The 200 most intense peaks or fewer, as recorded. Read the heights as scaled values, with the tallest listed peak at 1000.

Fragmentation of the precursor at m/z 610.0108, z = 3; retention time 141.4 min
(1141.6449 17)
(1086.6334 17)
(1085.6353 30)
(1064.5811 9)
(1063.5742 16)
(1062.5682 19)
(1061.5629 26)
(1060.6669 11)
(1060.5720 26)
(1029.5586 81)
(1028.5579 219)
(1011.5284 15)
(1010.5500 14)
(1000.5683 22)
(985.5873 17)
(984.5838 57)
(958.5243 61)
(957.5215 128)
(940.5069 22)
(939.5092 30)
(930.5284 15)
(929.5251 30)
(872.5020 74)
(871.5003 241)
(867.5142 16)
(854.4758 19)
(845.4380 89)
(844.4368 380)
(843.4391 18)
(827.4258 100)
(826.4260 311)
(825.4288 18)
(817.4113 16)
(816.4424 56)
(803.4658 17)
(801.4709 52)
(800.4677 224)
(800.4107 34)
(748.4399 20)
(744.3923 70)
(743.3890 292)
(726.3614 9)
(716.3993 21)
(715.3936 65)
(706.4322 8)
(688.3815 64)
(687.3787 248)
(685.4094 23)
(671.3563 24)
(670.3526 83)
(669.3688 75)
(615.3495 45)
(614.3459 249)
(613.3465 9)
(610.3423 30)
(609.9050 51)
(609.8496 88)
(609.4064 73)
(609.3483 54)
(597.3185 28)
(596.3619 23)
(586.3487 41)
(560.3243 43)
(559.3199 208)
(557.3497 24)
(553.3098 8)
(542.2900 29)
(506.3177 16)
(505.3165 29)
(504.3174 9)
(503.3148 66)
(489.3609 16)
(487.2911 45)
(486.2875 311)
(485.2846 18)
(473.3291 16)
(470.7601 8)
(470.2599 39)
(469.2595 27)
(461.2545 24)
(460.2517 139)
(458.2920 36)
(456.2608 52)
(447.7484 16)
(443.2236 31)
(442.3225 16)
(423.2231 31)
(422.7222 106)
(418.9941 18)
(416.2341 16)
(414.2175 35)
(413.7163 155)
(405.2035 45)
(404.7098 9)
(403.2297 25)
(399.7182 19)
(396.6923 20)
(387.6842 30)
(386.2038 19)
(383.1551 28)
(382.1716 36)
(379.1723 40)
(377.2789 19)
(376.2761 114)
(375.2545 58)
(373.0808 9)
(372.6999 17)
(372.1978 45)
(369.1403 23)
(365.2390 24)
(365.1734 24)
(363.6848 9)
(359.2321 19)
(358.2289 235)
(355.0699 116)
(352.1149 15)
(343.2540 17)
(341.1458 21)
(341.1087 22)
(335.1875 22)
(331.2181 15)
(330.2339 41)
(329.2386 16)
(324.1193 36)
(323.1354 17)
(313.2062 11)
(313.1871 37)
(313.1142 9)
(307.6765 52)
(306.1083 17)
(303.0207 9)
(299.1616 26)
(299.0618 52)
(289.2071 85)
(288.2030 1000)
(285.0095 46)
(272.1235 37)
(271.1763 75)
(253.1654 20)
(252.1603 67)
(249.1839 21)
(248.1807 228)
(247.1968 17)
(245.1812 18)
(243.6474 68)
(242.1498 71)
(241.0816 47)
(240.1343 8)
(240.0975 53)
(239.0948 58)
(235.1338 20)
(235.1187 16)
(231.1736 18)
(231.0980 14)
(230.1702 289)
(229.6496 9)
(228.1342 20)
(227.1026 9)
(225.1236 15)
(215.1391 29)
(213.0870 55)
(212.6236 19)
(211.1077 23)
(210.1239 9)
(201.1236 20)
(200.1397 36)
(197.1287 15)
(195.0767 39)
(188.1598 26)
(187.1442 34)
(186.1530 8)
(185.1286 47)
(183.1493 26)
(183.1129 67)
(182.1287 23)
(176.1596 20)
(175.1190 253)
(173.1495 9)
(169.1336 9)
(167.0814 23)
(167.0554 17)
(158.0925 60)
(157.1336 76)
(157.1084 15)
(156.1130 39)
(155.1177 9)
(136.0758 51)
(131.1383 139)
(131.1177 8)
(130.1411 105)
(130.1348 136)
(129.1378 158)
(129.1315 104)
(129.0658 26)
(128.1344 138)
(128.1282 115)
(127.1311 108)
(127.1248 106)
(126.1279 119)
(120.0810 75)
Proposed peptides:
#1 [TMT6plex]-QQQETLAIQVGDLR (prob. 0.99)
Molecular formula: C75[13C]4H135N22[15N]O26 | Bonds covered: 13 of 13 | From protein: TATA element modulatory factor (TMF1, P82094) | Residues the ladder does not order: none
Peaks accounted for: 175.1190 (y1); 288.2030 (y2); 403.2297 (y3); 460.2517 (y4); 559.3199 (y5); 687.3787 (y6); 800.4677 (y7); 871.5003 (y8); 984.5838 (y9); 1085.6353 (y10); 358.2289 (b1); 486.2875 (b2); 614.3459 (b3); 743.3890 (b4); 844.4368 (b5); 957.5215 (b6); 1028.5579 (b7); 1141.6449 (b8); 157.1084 (y1-H2O); 158.0925 (y1-NH3); 271.1763 (y2-NH3); 386.2038 (y3-NH3); 443.2236 (y4-NH3); 542.2900 (y5-NH3); 669.3688 (y6-H2O); 670.3526 (y6-NH3); 335.1875 (y6-H2O^2); 854.4758 (y8-NH3); 469.2595 (b2-NH3); 597.3185 (b3-NH3); 726.3614 (b4-NH3); 826.4260 (b5-H2O); 939.5092 (b6-H2O); 1010.5500 (b7-H2O); 1011.5284 (b7-NH3); 330.2339 (a1); 458.2920 (a2); 586.3487 (a3); 715.3936 (a4); 816.4424 (a5); 929.5251 (a6); 1000.5683 (a7); 157.1336 (int(LA-CO)); 185.1286 (int(LA)); 187.1442 (int(TL-CO)); 197.1287 (int(TL-H2O)); 200.1397 (int(QV-CO)); 213.0870 (int(ET-H2O)); 215.1391 (int(TL)); 228.1342 (int(QV)); 231.0980 (int(ET)); 242.1498 (int(IQ)); 272.1235 (int(VGD)); 313.1871 (int(AIQ)); 230.1702 (cleaved tag); 126.1279 (reporter); 127.1248 (reporter); 127.1311 (reporter); 128.1282 (reporter); 128.1344 (reporter); 129.1315 (reporter); 129.1378 (reporter); 130.1348 (reporter); 130.1411 (reporter); 131.1383 (reporter); 231.1736 (cleaved tag isotope); 289.2071 (y2 isotope); 359.2321 (b1 isotope); 461.2545 (y4 isotope); 487.2911 (b2 isotope); 560.3243 (y5 isotope); 615.3495 (b3 isotope); 671.3563 (y6-NH3 isotope); 688.3815 (y6 isotope); 716.3993 (a4 isotope); 744.3923 (b4 isotope); 801.4709 (y7 isotope); 827.4258 (b5-H2O isotope); 845.4380 (b5 isotope); 872.5020 (y8 isotope); 930.5284 (a6 isotope); 940.5069 (b6-H2O isotope); 958.5243 (b6 isotope); 985.5873 (y9 isotope); 1029.5586 (b7 isotope); 1086.6334 (y10 isotope)

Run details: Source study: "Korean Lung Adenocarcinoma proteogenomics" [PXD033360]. The origin of the sample is Homo sapiens. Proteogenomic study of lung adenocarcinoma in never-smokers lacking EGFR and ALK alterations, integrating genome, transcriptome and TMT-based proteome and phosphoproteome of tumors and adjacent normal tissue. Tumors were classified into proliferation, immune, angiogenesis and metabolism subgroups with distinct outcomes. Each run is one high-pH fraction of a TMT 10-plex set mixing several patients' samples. Recorded for this sample: material: lung tissue; clinical group: never-smoker lung adenocarcinoma without EGFR or ALK alteration; extract: tryptic peptides, high-pH reversed-phase fraction, global proteome; fraction: 2. The digestion used trypsin. The instrument in this experiment was Q Exactive; ions were fragmented by HCD.